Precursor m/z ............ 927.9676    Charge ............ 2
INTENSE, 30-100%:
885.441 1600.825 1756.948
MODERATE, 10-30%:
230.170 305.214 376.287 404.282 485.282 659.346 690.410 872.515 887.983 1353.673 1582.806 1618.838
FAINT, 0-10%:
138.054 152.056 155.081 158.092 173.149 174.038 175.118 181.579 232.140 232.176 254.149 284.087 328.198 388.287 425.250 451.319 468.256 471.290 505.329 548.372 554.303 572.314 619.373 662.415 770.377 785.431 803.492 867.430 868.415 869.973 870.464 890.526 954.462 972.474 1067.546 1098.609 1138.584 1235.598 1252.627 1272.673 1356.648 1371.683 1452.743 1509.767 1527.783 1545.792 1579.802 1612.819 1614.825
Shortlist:
1) (+304.21)-VTNAIS(+79.97)PESSPGVGR	99%
Modified residues: a TMTpro tag on the N-terminus and phosphorylation on S6 | Formula: C69[13C]7H129N20[15N]2O29P | Explained intensity: 46% | Protein: Pericentriolar material 1 protein (Pcm1, Q9R0L6) | Order not shown by the fragments: P11-V13
Fragment matches: 885.44 (y9+), 485.28 (y5+), 404.28 (b1+), 1353.67 (y14-H3PO4+), 659.35 (y7+), 305.21 (whole tag), 872.52 (b6-H3PO4+), 376.29 (a1+), 690.41 (b4+), 619.37 (b3+), 1067.55 (b7+), 175.12 (y1+), 954.46 (y10-H3PO4+), 468.26 (y5-NH3+), 1138.58 (y12-H3PO4+), 505.33 (b2+), 572.31 (y6+), 1252.63 (y13-H3PO4+), 867.43 (y9-H2O+), 803.49 (b5+), 662.42 (a4+), 254.15 (int(PGV)), 232.14 (y2+), 1098.61 (b8-H3PO4+), 158.09 (y1-NH3+), 554.30 (y6-H2O+), 770.38 (y8-H2O+), 868.42 (y9-NH3+), 155.08 (int(PG)), 1272.67 (b10-H3PO4+)

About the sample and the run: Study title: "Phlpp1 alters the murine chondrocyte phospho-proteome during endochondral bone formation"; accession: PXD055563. Species: Mus musculus. Sample details: material: chondrocytes; extract: phosphopeptide enriched (Fe-NTA); fraction: 04. The digesting enzyme was trypsin. The peptides were measured on Orbitrap Fusion Lumos.